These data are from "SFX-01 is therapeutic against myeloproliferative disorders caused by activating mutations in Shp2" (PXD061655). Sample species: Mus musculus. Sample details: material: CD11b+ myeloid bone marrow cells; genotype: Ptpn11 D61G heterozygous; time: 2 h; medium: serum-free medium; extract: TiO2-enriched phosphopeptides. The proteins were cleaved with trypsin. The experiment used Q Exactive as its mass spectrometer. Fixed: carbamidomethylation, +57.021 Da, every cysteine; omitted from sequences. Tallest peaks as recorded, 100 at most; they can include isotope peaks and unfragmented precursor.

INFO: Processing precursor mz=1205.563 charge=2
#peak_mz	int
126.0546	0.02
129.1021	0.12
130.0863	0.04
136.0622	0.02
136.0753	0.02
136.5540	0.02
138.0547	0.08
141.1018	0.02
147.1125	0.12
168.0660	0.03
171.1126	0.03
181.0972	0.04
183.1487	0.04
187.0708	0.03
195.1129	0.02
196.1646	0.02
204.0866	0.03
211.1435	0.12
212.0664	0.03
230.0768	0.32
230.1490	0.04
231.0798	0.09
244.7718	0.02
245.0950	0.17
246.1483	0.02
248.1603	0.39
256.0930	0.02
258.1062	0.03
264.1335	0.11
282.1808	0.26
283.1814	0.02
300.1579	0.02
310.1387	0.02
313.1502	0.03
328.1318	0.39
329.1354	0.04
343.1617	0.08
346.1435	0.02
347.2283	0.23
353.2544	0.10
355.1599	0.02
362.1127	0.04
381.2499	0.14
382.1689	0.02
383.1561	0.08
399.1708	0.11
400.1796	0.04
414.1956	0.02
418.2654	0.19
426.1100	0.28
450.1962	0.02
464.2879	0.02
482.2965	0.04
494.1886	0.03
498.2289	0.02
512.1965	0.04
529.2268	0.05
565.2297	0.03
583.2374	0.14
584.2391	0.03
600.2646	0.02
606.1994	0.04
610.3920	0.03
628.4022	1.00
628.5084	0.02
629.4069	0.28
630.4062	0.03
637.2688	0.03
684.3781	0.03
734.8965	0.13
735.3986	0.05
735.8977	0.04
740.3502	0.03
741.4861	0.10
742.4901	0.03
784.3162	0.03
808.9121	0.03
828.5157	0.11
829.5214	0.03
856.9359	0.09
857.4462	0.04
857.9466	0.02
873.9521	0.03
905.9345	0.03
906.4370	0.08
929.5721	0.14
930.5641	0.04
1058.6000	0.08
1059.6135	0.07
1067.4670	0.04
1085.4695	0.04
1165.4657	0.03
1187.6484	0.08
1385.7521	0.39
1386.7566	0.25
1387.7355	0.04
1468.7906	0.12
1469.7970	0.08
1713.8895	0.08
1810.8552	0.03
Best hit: DNLGEAPM(+15.99)T(+79.97)PTEETSLPLAVTK
Conf.: 98%
Other contenders: none
Modified residues: oxidation on M8 and phosphorylation on T9
Calculated monoisotopic mass: 2409.1022 Da
Intensity explained: 75%
Taxon: Mus musculus
Marked peaks:
mz,ion
129.10,y1-H2O
130.09,y1-NH3
147.11,y1
171.11,LG internal
183.15,LP-CO internal
187.07,GE internal
211.14,LP internal
212.07,b2-H2O
230.08,b2
230.15,y2-H2O
231.08,b2+i
245.10,PM(+15.99) internal
248.16,y2
258.11,GEA internal
282.18,PLA internal
283.18,PLA internal+i
343.16,b3
347.23,y3
355.16,GEAP internal
381.25,PLAV internal
382.17,b4-H2O
383.16,b4-NH3
400.18,b4
414.20,NLGE internal
418.27,y4
426.11,PM(+15.99)T(+79.97) internal
482.30,PLAVT internal
512.20,b5-NH3
529.23,b5
583.24,b6-NH3
584.24,b6-NH3+i
600.26,b6
610.39,y6-H2O
628.40,y6
629.41,y6+i
630.41,y6+2i
684.38,y13-H2O(2+)
734.90,y14-H3PO4(2+)
735.40,y14-H3PO4(2+)+i
735.90,y14-H3PO4(2+)+2i
741.49,y7
742.49,y7+i
828.52,y8
829.52,y8+i
856.94,y16-H3PO4(2+)
905.93,y16(2+)
929.57,y9
1058.60,y10
1187.65,y11
1385.75,y13
1386.76,y13+i
1468.79,y14-H3PO4
1469.80,y14-H3PO4+i
1810.86,y16